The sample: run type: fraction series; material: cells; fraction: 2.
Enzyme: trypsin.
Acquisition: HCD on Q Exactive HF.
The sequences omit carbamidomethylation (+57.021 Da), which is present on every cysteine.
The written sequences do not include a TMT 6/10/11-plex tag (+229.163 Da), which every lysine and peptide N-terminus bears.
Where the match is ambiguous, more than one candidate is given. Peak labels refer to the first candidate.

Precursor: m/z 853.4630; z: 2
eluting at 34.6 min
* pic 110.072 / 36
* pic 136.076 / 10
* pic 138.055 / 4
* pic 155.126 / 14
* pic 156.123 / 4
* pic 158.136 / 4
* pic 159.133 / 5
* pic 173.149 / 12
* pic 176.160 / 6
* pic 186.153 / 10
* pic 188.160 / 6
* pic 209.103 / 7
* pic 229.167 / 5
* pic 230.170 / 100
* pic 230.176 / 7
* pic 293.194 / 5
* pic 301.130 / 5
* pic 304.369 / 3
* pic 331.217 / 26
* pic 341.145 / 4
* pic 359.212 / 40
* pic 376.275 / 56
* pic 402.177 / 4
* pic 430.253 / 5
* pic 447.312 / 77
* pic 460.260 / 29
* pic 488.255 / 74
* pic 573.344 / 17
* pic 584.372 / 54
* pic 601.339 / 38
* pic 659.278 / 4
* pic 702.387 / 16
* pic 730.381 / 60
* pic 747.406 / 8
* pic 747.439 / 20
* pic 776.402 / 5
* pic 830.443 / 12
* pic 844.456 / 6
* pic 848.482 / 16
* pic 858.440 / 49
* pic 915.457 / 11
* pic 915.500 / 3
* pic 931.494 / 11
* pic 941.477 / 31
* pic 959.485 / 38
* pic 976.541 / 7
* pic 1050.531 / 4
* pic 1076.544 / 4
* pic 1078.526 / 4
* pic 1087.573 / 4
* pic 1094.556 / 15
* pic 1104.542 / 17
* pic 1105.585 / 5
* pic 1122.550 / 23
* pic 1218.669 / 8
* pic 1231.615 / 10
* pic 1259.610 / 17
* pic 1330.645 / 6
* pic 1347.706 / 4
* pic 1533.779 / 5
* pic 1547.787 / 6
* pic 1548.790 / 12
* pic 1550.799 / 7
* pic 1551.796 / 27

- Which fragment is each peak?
  230.170 (cleaved tag), 447.312 (y2), 488.255 (b2), 730.381 (b4), 376.275 (y1), 584.372 (y3), 858.440 (b5), 359.212 (b1), 601.339 (b3), 959.485 (b6), 110.072 (imm(H)), 941.477 (b6-H2O), 460.260 (a2), 331.217 (a1), 1122.550 (b7), 747.439 (y4), 1104.542 (b7-H2O), 1259.610 (b8), 573.344 (a3), 702.387 (a4), 848.482 (y5), 1094.556 (a7), 830.443 (a5), 931.494 (a6), 1231.615 (a8), 136.076 (imm(Y)), 1218.669 (y8), 976.541 (y6), 209.103 (int HA), 1330.645 (b9), 844.456 (precursor-H2O^2), 1105.585 (y7), 301.130 (int YH), 1087.573 (y7-H2O), 402.177 (int TYH), 1347.706 (y9)

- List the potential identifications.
    EELEQTYHAK: 99%

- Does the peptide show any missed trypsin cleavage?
  No.

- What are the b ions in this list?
  b1, b2, b3, b4, b5, b6, b7, b8 and b9.

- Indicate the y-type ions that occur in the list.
  y1, y2, y3, y4, y5, y6, y7, y8 and y9.